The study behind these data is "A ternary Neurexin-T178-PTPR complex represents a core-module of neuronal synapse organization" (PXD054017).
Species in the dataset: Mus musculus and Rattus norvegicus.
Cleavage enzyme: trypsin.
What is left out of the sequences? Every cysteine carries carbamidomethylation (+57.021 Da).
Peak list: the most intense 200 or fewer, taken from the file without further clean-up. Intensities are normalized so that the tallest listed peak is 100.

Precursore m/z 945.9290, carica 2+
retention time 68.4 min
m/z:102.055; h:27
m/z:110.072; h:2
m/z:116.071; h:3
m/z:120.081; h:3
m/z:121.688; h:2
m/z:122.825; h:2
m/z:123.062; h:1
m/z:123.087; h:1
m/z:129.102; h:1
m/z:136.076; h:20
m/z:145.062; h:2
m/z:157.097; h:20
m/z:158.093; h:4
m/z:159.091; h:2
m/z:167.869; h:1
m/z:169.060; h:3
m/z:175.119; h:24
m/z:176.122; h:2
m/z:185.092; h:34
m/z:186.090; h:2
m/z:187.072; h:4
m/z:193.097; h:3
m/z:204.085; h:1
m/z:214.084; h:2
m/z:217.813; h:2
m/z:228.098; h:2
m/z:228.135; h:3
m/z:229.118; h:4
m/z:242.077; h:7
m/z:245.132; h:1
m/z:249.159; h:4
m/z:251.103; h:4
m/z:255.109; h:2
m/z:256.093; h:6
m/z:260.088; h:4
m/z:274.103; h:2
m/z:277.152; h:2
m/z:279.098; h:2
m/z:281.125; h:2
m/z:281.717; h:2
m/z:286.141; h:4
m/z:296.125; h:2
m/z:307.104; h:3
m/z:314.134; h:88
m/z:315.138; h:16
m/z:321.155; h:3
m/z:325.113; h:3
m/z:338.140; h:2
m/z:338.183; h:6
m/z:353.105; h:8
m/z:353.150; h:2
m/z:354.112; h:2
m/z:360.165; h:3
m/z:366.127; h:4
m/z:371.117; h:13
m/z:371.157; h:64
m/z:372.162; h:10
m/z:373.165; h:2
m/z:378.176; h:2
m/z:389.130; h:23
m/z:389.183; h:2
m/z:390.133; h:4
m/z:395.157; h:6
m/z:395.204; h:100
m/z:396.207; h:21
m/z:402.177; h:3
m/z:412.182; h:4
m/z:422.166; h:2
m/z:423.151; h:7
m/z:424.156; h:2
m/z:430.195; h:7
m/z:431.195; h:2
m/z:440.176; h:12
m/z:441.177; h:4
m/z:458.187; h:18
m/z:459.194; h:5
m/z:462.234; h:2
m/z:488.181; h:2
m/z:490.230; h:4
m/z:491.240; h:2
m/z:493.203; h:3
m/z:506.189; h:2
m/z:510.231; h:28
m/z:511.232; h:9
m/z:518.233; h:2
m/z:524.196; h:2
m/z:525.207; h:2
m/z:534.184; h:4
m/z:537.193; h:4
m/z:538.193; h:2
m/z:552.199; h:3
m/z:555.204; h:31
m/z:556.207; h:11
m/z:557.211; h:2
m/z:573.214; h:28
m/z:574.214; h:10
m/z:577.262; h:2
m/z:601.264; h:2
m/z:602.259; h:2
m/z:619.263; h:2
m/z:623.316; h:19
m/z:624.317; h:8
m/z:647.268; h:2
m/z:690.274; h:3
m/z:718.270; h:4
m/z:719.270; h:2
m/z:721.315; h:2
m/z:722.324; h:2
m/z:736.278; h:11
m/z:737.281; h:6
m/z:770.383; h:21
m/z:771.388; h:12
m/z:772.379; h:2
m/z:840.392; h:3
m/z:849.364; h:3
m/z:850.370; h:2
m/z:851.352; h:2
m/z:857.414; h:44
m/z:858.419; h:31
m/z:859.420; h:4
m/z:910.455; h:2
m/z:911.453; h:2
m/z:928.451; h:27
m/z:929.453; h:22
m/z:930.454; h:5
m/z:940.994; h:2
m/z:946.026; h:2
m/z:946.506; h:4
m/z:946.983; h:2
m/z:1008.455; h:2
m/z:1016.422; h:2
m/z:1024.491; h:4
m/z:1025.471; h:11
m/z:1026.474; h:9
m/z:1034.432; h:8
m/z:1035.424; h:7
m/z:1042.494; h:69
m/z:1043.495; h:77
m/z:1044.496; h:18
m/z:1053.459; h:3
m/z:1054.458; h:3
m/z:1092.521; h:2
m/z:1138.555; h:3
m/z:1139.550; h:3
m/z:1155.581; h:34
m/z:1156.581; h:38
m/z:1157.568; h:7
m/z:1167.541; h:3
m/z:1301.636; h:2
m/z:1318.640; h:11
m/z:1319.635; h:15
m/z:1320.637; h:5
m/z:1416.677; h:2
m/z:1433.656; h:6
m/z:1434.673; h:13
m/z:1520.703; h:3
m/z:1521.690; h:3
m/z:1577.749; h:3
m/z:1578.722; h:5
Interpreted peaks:
| m/z | ion |
|---|---|
| 395.204 | y3 |
| 314.134 | b3 |
| 1043.495 | y9 isotope |
| 1042.494 | y9 |
| 371.157 | b4 |
| 857.414 | y7 |
| 1156.581 | y10 isotope |
| 185.092 | b2 |
| 1155.581 | y10 |
| 858.419 | y7 isotope |
| 555.204 | b6-H2O |
| 573.214 | b6 |
| 510.231 | y4 |
| 102.055 | immonium E |
| 928.451 | y8 |
| 175.119 | y1 |
| 389.130 | internal-EGSD |
| 929.453 | y8 isotope |
| 770.383 | y6 |
| 396.207 | y3 isotope |
| 136.076 | immonium Y |
| 157.097 | a2 |
| 623.316 | y5 |
| 458.187 | b5 |
| 1044.496 | y9 2nd isotope |
| 315.138 | b3 isotope |
| 1319.635 | y11 isotope |
| 771.388 | y6 isotope |
| 440.176 | b5-H2O |
| 1318.640 | y11 |
| 1025.471 | y9-NH3 |
| 736.278 | b7 |
| 556.207 | b6-H2O isotope |
| 574.214 | b6 isotope |
| 372.162 | b4 isotope |
| 511.232 | y4 isotope |
| 1026.474 | y9-NH3 isotope |
| 1034.432 | b10 |
| 624.317 | y5 isotope |
| 242.077 | internal-GSD-H2O |
| 423.151 | internal-GSDY |
| 430.195 | a5 |
| 256.093 | internal-EGS-H2O |
| 737.281 | b7 isotope |
| 1433.656 | y12 |
| 338.183 | y2 |
| 1320.637 | y11 2nd isotope |
| 459.194 | b5 isotope |
| 930.454 | y8 2nd isotope |
| 1024.491 | y9-H2O |
| 390.133 | internal-EGSD isotope |
| 260.088 | internal-GSD |
| 718.270 | b7-H2O |
| 158.093 | y1-NH3 |
| 249.159 | internal-YI-CO |
| 187.072 | internal-EG |
| 286.141 | a3 |
| 366.127 | internal-SDY |
| 441.177 | b5-H2O isotope |
| 859.420 | y7 2nd isotope |
| 251.103 | internal-DY-CO |
| 229.118 | internal-VE |
| 120.081 | immonium F |
| 493.203 | y4-NH3 |
| 840.392 | y7-NH3 |
| 1138.555 | y10-NH3 |
| 321.155 | y2-NH3 |
| 169.060 | internal-EG-H2O |
| 228.135 | internal-IN |
| 1139.550 | y10-NH3 isotope |
| 1520.703 | y13 |
| 849.364 | b8 |
| 462.234 | internal-YINA |
| 279.098 | internal-DY |
| 378.176 | y3-NH3 |
| 719.270 | b7-H2O isotope |
| 1016.422 | b10-H2O |
| 274.103 | internal-EGS |
| 277.152 | internal-YI |
| 353.150 | b4-H2O |
| 145.062 | internal-GS |
| 373.165 | b4 2nd isotope |
| 850.370 | b8 isotope |
| 557.211 | b6-H2O 2nd isotope |
| 431.195 | a5 isotope |
| 296.125 | b3-H2O |
| 424.156 | internal-GSDY isotope |
| 176.122 | y1 isotope |
Peptide: [Formyl]-GVEGSDYINASFIDGYR, 0.45 / [Formyl]-GVEGSDYINASFLDGYR, 0.45